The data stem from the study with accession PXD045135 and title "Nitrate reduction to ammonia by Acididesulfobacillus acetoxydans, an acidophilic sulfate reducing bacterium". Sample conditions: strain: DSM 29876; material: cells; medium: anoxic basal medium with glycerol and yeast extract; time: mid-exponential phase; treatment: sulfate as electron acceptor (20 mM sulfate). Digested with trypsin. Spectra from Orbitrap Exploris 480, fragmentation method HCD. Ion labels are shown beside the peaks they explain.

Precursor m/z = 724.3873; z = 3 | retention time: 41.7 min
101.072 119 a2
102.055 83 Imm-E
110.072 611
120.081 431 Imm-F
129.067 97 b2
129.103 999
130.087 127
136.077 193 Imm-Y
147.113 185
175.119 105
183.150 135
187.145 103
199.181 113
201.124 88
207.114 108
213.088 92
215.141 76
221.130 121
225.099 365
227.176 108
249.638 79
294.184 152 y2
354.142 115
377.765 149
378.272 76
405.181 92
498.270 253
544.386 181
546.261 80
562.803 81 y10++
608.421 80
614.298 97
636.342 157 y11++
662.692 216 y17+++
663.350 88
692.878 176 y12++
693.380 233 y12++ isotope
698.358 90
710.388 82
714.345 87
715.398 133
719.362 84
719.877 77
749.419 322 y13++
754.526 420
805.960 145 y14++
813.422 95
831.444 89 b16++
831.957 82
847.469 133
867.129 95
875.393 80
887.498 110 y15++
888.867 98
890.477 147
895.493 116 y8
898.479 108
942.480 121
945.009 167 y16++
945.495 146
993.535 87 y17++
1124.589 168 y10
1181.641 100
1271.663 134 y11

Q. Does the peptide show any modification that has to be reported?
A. No, none.

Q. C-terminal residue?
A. Residue: phenylalanine (F).

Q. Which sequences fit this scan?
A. {"AGGPDYLLLFTQAKSVSEKF": 0.99}